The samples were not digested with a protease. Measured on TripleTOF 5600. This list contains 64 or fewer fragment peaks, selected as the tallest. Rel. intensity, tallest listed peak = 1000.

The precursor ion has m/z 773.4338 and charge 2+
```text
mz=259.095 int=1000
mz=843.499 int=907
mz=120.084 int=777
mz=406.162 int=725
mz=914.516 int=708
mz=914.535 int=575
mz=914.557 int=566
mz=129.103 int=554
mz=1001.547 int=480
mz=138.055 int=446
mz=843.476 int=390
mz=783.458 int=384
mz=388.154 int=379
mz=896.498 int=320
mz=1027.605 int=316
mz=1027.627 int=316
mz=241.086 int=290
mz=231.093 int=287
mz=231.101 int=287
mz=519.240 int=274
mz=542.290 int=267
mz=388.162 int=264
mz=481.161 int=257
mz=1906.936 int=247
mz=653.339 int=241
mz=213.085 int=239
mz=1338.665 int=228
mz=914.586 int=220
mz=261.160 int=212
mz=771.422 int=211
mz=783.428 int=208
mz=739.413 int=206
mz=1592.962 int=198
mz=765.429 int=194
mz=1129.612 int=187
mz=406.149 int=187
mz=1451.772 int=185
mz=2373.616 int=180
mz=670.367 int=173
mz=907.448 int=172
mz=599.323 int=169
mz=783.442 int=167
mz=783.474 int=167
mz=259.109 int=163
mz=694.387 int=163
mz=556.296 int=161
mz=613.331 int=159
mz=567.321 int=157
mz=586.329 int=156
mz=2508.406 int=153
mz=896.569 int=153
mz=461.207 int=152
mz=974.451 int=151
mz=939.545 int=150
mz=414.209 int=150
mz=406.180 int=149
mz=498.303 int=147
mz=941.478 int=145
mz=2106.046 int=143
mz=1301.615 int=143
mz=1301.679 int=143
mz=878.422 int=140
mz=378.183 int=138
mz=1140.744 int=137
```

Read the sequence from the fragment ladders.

Given a precursor m/z of 773.4338 and a charge of 2+, the neutral mass equals 1544.853 Da.

The y series is read from the C-terminus and starts from water plus a proton (19.018):
y(n) 843.499: +824.481 = an unresolved gap
y(n) 914.535: +71.036 = A
y(n) 1027.605: +113.070 = L/I
Difference between MH+ and the last y ion: 518.26 = an unresolved gap

b series from the N-terminal end, starting value H+ (1.007):
b2 259.095: +258.088 = possibly E + E
b3 406.162: +147.067 = F
b4 519.240: +113.078 = L/I
b(n) 1001.547: +482.307 = an unresolved gap
b(n) 1129.612: +128.065 = Q
b(n) 1301.679: +172.067 = tentatively A + T, or D + G, order unknown
Subtract the last b ion from the whole peptide (MH+, less water): 226.17 = possibly L/I + L/I

b 1001.547 plus y 843.499 differs from the neutral mass plus two protons by 298.18 = an unresolved gap

That gives [gap 258.088]FLLA[gap 298.18]Q[gap 172.067][gap 226.17]; these steps do not settle the rest. L = Leu or Ile.

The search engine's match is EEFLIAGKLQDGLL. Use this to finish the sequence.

- EE: calculated 258.085, observed 258.088
- GKL: calculated 298.200, observed 298.18
- DG: calculated 172.048, observed 172.067
- LL: calculated 226.168, observed 226.17
The whole peptide comes to 1544.845 Da, against 1544.853 measured.

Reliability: 99%
Fragment ions: b2 259.10, y8 843.50, b3 406.16, y9 914.54, b9 1001.55, b3-H2O 388.15, y9-H2O 896.50, y10 1027.61, b2-H2O 241.09, a2 231.10, b4 519.24, b10 1129.61, b10-H2O++ 556.30, b12 1301.68, y11 1140.74